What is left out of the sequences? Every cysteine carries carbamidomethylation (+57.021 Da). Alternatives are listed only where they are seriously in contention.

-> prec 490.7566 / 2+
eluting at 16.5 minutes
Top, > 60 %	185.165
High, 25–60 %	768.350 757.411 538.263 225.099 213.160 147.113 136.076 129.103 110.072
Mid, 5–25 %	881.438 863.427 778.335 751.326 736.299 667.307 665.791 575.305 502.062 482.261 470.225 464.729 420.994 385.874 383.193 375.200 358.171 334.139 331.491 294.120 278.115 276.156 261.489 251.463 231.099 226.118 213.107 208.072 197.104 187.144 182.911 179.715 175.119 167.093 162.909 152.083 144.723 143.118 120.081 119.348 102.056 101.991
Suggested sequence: VLTEYNNK
P(correct): 99%
Runners-up: -
Modified residues: none; Molecular formula: C43H69N11O15; Calculated mass: 979.4975 Da; Mass error: +1.2 ppm; Matched intensity: 45%; Bond coverage: 6 of 7; From protein: ESX-1 secretion-associated protein EspB (espB, P9WJD9); Location: 260-267; Observed mass: 979.499 Da; Residues the ladder does not order: none
Matched peaks: {"102.056": "E immonium", "129.103": "y1-H2O", "136.076": "Y immonium", "147.113": "y1", "185.165": "a2", "213.160": "b2", "358.171": "y3-NH3", "375.200": "y3", "538.263": "y4", "667.307": "y5", "751.326": "y6-NH3", "768.350": "y6", "863.427": "y7-H2O", "881.438": "y7"}

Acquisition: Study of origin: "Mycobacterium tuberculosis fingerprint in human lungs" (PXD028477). The study's record names Homo sapiens and Mycobacterium tuberculosis H37Rv. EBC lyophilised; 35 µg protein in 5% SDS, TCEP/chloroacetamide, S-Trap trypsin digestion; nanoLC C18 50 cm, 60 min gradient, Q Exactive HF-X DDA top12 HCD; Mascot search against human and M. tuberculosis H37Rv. Protease for the digest: trypsin. The instrument was Q Exactive HF-X.